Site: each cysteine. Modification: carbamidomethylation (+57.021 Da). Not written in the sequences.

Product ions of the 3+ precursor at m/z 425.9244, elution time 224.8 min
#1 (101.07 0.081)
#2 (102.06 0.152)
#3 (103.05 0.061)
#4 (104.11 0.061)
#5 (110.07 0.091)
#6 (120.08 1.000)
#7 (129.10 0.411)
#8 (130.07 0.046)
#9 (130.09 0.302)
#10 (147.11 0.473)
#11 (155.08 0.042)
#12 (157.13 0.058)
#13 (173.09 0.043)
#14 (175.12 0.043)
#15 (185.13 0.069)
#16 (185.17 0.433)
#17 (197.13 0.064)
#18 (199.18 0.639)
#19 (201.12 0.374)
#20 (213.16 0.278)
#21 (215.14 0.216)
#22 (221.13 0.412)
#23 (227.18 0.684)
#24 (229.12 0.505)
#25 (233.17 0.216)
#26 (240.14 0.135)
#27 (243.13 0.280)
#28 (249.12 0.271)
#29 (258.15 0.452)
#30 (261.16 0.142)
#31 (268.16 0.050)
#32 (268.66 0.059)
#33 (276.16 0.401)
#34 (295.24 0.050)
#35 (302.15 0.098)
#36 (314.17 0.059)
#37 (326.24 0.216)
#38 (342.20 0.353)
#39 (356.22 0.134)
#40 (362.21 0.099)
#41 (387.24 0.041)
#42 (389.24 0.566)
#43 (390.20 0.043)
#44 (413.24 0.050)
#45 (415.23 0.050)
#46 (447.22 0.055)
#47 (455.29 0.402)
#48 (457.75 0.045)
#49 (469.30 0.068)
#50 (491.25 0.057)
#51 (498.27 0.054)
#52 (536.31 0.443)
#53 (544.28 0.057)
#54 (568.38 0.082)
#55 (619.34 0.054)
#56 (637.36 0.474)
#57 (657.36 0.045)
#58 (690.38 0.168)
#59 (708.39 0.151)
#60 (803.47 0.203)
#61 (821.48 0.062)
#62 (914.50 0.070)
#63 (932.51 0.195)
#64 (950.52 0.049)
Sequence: ILVELATFLEK (99%)
Modifications: none
Theoretical neutral mass: 1274.7486 Da
Share of listed intensity explained: 89%
From protein: Myoferlin (MYOF, Q9NZM1)
Protein positions: 537-547
Taxon: Homo sapiens
Observed mass: 1274.751 Da
Order not shown by the fragments: none
Matched peaks: 102.06 = imm. E; 120.08 = imm. F; 129.10 = y1-18; 130.09 = y1-17; 147.11 = y1; 155.08 = AT-18 internal; 157.13 = LA-28 internal; 173.09 = AT internal; 185.13 = LA internal; 185.17 = LV-28 internal; 199.18 = a2; 201.12 = VE-28 internal; 213.16 = LV internal; 215.14 = EL-28 internal; 221.13 = TF-28 internal; 227.18 = b2; 229.12 = VE internal; 233.17 = FL-28 internal; 243.13 = EL internal; 249.12 = TF internal; 258.15 = y2-18; 261.16 = FL internal; 268.66 = y4^2; 276.16 = y2; 314.17 = ELA internal; 326.24 = b3; 342.20 = LVE internal; 362.21 = TFL internal; 389.24 = y3; 413.24 = VELA internal; 455.29 = b4; 491.25 = TFLE internal; 536.31 = y4; 568.38 = b5; 619.34 = y5-18; 637.36 = y5; 690.38 = y6-18; 708.39 = y6; 803.47 = y7-18; 821.48 = y7; 932.51 = y8-18; 950.52 = y8

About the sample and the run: Sampled organism(s): Homo sapiens. Experimental condition: material: cells; extract: HLA class I bound peptides (immunoprecipitation); fraction: SCX fraction 3. Tandem mass spectra were obtained by HCD.